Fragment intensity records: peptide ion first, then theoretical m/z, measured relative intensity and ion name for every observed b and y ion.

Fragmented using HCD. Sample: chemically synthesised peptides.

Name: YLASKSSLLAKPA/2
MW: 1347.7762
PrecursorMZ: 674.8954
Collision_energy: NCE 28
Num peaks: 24
187.108 100 y2
277.155 16 b2
315.203 11 y3
348.192 4 b3
386.240 3 y4
435.224 3 b4
499.324 2 y5
501.303 2 y10^2
536.822 12 y11^2
563.319 3 b5
581.845 4 b11^2
593.364 4 y12^2
630.372 7 b12^2
650.351 3 b6
699.440 2 y7
737.383 2 b7
786.472 6 y8
850.467 7 b8
914.567 3 y9
963.551 17 b9
1001.599 4 y10
1034.588 34 b10
1072.636 9 y11
1162.683 31 b11

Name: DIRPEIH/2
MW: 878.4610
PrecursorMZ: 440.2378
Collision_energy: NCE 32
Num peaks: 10
156.077 100 y1
229.118 1 b2
269.161 14 y2
382.724 33 y6^2
385.219 10 b3
482.272 2 b4
495.256 8 y4
611.315 77 b5
651.357 3 y5
724.399 24 b6

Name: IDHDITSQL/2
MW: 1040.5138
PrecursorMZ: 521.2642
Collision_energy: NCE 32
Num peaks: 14
132.102 55 y1
229.118 5 b2
260.160 8 y2
347.193 2 y3
348.172 18 b6^2
366.177 27 b3
391.688 3 b7^2
455.717 2 b8^2
481.204 100 b4
594.288 69 b5
695.336 39 b6
782.368 21 b7
910.427 11 b8
928.437 3 y8

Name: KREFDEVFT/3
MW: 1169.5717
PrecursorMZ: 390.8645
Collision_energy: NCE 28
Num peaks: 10
120.066 100 y1
267.134 9 y2
285.203 4 b2
338.674 15 b5^2
403.196 35 b6^2
452.730 36 b7^2
561.314 6 b4
676.341 16 b5
805.384 55 b6
904.452 25 b7

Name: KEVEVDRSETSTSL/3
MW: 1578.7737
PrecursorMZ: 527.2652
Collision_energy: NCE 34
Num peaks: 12
132.102 100 y1
219.134 66 y2
258.145 14 b2
357.213 7 b3
486.256 8 b4
536.767 20 b9^2
585.324 3 b5
587.291 25 b10^2
630.807 22 b11^2
681.331 17 b12^2
700.351 3 b6
724.847 12 b13^2